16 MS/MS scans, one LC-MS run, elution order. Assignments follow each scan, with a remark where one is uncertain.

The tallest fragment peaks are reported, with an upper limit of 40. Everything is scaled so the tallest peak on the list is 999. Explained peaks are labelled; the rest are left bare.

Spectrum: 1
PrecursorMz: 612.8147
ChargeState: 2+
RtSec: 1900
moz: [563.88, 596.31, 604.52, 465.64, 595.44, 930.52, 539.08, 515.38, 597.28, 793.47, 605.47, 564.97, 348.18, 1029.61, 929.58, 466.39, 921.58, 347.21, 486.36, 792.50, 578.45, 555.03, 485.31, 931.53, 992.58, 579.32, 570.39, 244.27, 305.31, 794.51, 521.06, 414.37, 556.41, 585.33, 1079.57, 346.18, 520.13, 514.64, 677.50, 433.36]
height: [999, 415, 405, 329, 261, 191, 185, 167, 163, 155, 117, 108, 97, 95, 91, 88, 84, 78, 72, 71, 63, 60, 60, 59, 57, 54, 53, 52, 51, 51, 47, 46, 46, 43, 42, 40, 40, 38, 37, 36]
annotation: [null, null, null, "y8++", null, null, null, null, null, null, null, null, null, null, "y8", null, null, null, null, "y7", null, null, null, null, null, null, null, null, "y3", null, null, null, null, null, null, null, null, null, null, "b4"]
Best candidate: VPVHD[+57.0215]VTDASK
Match confidence: tentative, 50%
Could also be: VPVHDVTD[+57.0215]ASK [speculative, 15%]; none of these [speculative, 35%]
Positional isomers that this scan does not fully resolve.
Measured neutral mass: 1223.615 Da

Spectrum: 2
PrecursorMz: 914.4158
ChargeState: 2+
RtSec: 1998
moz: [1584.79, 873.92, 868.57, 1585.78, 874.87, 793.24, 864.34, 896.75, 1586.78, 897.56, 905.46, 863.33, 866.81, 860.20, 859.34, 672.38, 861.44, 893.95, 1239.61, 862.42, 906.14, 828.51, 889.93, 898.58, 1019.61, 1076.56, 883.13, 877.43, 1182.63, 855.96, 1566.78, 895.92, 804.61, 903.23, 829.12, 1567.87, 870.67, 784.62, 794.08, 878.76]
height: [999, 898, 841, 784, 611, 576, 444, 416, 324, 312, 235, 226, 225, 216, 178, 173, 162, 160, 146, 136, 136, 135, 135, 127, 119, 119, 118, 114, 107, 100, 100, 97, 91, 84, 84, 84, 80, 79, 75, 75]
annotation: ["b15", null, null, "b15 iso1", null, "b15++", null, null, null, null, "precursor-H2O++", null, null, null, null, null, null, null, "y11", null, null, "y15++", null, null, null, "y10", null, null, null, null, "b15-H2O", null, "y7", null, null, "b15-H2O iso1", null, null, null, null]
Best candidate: GDTTTLYSQGGH[+57.0215]GHDPK
Match confidence: speculative, 10%
Could also be: GDTTTLYSQGGHGH[+57.0215]DPK [speculative, 10%]; GDTTTLYSQGGHGHD[+57.0215]PK [speculative, 10%]; none of these [fair, 70%]
Positional isomers that this scan does not fully resolve.
Measured neutral mass: 1826.817 Da

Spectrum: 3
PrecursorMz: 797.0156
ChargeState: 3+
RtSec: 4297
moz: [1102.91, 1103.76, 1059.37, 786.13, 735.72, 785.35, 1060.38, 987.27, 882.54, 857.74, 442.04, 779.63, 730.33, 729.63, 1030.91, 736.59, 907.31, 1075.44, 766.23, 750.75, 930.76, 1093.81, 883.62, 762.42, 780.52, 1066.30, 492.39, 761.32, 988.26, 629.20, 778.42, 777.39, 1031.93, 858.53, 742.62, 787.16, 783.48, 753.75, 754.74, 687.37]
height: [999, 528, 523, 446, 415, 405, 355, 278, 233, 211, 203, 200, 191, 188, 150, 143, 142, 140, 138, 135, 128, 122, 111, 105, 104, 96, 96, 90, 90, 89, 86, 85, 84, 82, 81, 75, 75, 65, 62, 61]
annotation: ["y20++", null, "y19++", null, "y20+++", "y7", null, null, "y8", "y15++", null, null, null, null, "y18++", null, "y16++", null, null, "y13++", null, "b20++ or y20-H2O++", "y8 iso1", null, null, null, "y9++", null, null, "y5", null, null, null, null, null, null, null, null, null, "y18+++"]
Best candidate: GQSGSC[+57.0215]VDVNEC[+57.0215]LTPGVC[+57.0215]AH[+57.0215]GK
Match confidence: fair, 70%
Could also be: none of these [speculative, 30%]
Measured neutral mass: 2388.025 Da

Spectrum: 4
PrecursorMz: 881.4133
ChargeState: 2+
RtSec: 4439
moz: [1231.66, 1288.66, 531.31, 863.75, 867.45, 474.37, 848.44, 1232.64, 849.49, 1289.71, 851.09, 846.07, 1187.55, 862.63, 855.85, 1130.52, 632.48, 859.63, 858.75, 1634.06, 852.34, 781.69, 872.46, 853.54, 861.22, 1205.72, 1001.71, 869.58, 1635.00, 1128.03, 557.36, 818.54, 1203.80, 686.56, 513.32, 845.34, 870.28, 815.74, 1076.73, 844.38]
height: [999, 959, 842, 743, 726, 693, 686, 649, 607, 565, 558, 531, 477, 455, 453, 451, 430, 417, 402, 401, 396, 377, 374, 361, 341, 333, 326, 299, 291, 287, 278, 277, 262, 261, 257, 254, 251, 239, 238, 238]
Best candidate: not identified
Measured neutral mass: 1760.812 Da

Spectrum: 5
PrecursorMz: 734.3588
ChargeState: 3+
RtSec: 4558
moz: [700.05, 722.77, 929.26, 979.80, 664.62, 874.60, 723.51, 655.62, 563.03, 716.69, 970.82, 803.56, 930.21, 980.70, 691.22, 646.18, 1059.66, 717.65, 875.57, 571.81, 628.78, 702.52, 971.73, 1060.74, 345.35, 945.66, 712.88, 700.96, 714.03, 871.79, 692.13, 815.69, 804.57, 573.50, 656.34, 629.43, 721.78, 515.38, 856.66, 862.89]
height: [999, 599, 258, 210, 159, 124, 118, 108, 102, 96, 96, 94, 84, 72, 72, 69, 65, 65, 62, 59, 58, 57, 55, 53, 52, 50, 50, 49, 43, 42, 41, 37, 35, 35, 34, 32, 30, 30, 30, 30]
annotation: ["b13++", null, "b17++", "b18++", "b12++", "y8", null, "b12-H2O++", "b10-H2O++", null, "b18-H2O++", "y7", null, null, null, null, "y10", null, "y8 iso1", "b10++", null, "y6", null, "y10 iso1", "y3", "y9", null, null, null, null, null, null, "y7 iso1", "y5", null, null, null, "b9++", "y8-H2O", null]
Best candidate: ED[+57.0215]KESNPATINAATELDTPK
Match confidence: speculative, 20%
Could also be: EDKE[+57.0215]SNPATINAATELDTPK [speculative, 20%]; E[+57.0215]DKESNPATINAATELDTPK [speculative, 15%]; [+57.0215]-EDKESNPATINAATELDTPK [speculative, 15%]; none of these [speculative, 30%]
Positional isomers that this scan does not fully resolve.
Measured neutral mass: 2200.055 Da

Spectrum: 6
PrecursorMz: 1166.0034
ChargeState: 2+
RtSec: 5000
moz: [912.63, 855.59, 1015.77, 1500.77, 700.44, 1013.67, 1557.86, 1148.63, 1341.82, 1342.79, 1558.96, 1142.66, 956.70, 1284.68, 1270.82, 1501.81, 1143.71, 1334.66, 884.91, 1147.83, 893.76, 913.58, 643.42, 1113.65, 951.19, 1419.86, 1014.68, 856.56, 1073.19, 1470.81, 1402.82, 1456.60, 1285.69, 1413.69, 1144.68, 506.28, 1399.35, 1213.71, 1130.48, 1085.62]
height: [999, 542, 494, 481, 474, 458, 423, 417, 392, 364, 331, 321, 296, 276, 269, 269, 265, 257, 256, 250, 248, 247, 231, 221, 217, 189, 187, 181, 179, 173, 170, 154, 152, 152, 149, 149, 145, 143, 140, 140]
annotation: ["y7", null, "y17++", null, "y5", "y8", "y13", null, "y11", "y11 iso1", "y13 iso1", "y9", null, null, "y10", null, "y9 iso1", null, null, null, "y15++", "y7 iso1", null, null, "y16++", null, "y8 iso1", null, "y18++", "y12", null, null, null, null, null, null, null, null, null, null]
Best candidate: GEDEDEVSEAQETPDH[+57.0215]AIFR
Match confidence: speculative, 35%
Could also be: GEDEDEVSEAQETPD[+57.0215]HAIFR [speculative, 25%]; none of these [tentative, 40%]
Positional isomers that this scan does not fully resolve.
Measured neutral mass: 2329.992 Da

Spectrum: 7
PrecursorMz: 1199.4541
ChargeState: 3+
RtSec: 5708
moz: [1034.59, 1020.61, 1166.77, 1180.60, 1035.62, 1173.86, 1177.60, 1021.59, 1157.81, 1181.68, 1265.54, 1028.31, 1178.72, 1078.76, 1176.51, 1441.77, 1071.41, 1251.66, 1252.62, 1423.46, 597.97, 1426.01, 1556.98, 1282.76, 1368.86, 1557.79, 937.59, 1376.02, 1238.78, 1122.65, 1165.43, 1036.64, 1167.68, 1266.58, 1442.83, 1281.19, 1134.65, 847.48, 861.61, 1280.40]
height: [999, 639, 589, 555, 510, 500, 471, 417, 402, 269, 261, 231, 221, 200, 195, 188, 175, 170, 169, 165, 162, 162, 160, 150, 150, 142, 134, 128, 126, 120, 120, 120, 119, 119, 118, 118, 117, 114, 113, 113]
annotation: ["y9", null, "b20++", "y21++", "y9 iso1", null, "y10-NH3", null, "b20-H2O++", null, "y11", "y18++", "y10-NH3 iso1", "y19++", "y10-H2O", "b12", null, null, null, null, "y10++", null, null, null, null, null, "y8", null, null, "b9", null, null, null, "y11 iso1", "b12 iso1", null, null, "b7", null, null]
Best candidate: C[+57.0215]IDGQC[+57.0215]IC[+57.0215]DDGFTGEDC[+57.0215]SQLAC[+57.0215]PSDC[+71.0371]NDQGK
Match confidence: speculative, 35%
Could also be: none of these [fair, 65%]
Measured neutral mass: 3595.340 Da

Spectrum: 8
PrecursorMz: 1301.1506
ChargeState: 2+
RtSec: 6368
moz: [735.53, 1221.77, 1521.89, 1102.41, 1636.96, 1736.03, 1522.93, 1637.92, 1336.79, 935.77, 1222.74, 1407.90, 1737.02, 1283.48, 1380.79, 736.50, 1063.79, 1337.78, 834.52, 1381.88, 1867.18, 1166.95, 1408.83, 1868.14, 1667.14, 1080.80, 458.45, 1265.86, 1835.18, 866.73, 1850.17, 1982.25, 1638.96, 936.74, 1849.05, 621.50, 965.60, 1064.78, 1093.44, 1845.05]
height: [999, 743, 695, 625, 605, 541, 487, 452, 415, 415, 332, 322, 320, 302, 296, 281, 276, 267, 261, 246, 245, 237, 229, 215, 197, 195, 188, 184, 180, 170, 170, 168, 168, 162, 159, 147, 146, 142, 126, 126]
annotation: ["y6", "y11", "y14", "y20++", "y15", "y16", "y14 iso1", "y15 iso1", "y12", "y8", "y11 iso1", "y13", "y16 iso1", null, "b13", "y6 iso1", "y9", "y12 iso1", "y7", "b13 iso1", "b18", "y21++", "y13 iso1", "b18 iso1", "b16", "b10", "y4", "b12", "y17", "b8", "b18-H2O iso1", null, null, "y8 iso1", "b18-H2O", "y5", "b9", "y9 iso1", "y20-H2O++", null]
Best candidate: GLVEPVD[+57.0215]VVDNADGTQTVNYVPSR
Match confidence: tentative, 60%
Could also be: GLVE[+57.0215]PVDVVDNADGTQTVNYVPSR [speculative, 10%]; none of these [speculative, 30%]
Positional isomers that this scan does not fully resolve.
Measured neutral mass: 2600.287 Da

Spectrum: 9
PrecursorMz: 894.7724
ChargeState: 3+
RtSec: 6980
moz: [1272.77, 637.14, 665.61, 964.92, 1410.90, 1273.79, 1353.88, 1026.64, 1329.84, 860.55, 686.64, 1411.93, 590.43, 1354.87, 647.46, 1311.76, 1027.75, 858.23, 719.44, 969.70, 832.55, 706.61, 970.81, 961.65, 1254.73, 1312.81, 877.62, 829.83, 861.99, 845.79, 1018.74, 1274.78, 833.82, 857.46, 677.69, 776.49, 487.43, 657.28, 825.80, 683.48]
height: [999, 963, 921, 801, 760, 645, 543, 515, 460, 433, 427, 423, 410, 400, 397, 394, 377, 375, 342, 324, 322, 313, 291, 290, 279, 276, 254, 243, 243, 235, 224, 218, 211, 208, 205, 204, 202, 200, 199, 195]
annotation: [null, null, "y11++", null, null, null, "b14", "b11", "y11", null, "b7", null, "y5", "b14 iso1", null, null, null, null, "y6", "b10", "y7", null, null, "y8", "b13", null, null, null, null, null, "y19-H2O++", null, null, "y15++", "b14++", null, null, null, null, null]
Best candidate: LEGDLTGPSVGVEVPD[+57.0215]VELEC[+57.0215]PDAK
Match confidence: speculative, 10%
Could also be: LEGDLTGPSVGVEVPDVELEC[+57.0215]PD[+57.0215]AK [speculative, 10%]; LEGDLTGPSVGVEVPDVE[+57.0215]LEC[+57.0215]PDAK [speculative, 10%]; none of these [fair, 70%]
Positional isomers that this scan does not fully resolve.
Measured neutral mass: 2681.295 Da

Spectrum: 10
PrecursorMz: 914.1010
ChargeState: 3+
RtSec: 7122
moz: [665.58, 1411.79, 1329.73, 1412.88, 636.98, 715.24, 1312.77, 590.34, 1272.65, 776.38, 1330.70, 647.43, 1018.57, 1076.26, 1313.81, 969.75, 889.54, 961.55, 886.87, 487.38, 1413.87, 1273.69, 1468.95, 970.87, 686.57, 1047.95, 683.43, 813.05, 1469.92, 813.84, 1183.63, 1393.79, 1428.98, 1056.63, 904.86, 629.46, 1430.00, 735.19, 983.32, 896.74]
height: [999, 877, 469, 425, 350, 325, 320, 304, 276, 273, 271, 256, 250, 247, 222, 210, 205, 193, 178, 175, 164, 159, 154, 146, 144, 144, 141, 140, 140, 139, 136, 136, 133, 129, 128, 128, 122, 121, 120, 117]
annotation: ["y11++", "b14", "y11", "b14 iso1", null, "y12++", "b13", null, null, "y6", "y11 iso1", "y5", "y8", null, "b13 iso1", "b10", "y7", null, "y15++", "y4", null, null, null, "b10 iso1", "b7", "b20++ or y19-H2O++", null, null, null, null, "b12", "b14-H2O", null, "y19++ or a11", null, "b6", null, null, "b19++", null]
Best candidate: LEGDLTGPSVDVEVPDVELEC[+57.0215]PD[+57.0215]AK
Match confidence: speculative, 25%
Could also be: LEGDLTGPSVDVEVPDVELE[+57.0215]C[+57.0215]PDAK [speculative, 10%]; none of these [fair, 65%]
Positional isomers that this scan does not fully resolve.
Measured neutral mass: 2739.281 Da

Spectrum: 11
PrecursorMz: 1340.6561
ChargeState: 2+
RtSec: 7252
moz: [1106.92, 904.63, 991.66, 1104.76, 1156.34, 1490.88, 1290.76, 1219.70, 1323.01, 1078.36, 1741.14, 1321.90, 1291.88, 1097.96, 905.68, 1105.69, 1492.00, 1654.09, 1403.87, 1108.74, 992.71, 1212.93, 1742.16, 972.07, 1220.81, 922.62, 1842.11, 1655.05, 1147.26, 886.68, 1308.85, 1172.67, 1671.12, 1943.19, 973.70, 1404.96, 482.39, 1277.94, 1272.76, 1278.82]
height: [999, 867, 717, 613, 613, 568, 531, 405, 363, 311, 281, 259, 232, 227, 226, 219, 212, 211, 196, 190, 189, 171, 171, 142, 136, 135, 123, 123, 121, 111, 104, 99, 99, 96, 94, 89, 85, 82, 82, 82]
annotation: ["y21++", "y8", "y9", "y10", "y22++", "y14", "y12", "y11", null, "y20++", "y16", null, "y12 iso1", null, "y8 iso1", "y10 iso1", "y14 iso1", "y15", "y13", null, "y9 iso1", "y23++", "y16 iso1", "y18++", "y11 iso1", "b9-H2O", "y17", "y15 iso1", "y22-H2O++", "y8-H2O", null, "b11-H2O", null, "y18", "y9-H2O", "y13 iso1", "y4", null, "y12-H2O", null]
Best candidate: [+27.9949]-EVIVGPDTTSYSLADLSPSTHYTAK
Match confidence: fair, 70%
Could also be: none of these [speculative, 30%]
Measured neutral mass: 2679.298 Da

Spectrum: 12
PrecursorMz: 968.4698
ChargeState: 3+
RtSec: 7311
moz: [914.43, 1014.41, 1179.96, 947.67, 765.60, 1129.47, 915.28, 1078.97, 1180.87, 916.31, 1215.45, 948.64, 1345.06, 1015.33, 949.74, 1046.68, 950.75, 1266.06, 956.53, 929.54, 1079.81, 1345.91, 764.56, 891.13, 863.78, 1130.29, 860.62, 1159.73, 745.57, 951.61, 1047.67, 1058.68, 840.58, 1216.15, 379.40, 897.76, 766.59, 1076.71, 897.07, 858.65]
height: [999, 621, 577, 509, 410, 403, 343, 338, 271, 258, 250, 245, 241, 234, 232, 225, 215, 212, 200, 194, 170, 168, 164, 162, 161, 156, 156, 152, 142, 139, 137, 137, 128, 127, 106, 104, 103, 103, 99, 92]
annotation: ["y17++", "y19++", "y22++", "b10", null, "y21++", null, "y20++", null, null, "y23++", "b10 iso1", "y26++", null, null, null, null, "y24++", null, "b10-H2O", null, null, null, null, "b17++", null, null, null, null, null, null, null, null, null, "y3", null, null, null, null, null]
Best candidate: TISATATTEAEPEVDN[-17.0265]LLVSDATPDGFR
Match confidence: speculative, 25%
Could also be: none of these [fair, 75%]
Measured neutral mass: 2902.388 Da

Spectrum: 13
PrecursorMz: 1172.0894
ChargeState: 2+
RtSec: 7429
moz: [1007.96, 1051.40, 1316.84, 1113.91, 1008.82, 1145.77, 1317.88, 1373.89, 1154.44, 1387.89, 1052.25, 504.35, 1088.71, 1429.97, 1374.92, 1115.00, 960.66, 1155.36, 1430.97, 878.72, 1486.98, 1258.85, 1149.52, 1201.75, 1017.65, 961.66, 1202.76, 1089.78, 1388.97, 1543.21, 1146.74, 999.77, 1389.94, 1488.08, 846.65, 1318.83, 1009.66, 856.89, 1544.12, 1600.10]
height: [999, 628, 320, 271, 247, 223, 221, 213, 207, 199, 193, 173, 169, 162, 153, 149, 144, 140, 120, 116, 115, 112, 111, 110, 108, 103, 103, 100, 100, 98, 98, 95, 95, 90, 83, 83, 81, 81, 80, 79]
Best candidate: no peptide assigned
Measured neutral mass: 2342.164 Da

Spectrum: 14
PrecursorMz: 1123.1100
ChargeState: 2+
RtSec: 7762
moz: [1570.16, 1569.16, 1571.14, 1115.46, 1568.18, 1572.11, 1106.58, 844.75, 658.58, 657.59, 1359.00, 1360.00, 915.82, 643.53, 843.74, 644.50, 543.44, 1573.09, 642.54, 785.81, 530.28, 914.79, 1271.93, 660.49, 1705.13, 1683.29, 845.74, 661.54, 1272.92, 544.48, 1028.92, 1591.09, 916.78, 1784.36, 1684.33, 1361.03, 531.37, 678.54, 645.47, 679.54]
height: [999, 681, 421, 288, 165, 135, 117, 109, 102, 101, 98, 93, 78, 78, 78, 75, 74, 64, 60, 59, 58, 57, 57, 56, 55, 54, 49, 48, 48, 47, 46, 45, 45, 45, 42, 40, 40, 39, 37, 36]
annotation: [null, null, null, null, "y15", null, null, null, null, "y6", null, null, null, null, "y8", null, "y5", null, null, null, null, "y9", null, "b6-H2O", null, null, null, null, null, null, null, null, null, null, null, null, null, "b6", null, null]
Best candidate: QSTFTLPLSN[+0.9840]QLASVNPSLVK
Match confidence: speculative, 30%
Could also be: QSTFTLPLSNQLASVN[+0.9840]PSLVK [speculative, 25%]; QSTFTLPLSNQ[+0.9840]LASVNPSLVK [speculative, 10%]; none of these [speculative, 35%]
Positional isomers that this scan does not fully resolve.
Measured neutral mass: 2244.205 Da

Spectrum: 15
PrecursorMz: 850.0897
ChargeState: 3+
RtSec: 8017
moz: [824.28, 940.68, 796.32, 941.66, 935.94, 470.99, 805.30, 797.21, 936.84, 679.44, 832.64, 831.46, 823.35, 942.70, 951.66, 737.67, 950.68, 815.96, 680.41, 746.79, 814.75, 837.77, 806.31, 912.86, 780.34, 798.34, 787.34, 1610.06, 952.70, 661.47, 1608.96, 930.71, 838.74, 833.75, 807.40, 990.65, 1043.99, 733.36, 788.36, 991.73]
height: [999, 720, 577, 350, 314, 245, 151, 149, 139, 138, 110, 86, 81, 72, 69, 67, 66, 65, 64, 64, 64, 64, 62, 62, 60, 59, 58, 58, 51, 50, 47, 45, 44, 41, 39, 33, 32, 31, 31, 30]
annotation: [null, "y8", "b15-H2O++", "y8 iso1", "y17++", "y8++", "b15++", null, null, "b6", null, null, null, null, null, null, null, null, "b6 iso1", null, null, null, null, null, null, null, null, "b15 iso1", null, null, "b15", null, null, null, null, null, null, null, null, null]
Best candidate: GFEESEPLTGFLTTVPD[+57.0215]GPTQLR
Match confidence: speculative, 35%
Could also be: none of these [fair, 65%]
Measured neutral mass: 2547.247 Da

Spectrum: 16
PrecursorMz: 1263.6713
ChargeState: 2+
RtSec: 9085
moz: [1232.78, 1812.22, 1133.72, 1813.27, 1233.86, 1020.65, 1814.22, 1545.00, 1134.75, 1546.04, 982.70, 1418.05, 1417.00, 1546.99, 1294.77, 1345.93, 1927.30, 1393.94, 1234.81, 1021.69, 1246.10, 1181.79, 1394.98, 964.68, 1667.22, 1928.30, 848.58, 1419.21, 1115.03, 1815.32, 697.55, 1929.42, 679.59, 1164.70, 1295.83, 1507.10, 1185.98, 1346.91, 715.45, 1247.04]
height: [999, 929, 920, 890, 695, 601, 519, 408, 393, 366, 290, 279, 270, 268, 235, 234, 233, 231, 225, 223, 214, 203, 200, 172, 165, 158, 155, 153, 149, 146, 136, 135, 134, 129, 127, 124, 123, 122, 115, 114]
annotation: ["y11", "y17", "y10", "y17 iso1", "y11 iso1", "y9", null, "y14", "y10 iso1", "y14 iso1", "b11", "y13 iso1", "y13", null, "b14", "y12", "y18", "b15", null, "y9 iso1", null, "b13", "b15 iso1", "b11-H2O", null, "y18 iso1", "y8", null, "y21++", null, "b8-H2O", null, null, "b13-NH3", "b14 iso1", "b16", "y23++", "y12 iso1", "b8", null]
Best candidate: GVAALTSDPAVQAIVLD[+57.0215]TASDVLDK
Match confidence: tentative, 55%
Could also be: GVAALTSDPAVQAIVLDTASD[+57.0215]VLDK [speculative, 10%]; GVAALTSDPAVQAIVLDTASDVLD[+57.0215]K [speculative, 10%]; none of these [speculative, 25%]
Positional isomers that this scan does not fully resolve.
Measured neutral mass: 2525.328 Da

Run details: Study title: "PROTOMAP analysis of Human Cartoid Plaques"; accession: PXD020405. The sample was taken from Homo sapiens. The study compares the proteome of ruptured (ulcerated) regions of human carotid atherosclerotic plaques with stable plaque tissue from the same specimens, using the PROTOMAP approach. Experimental condition: material: carotid atherosclerotic plaque tissue; clinical group: carotid atherosclerosis; method: SDS-PAGE in-gel tryptic digest, label-free LC-MS/MS; fraction: gel band 1. Peptides were produced with trypsin as the protease. Fragmentation was carried out by CID. Low-resolution MS/MS; allow 0.5 m/z on fragment masses.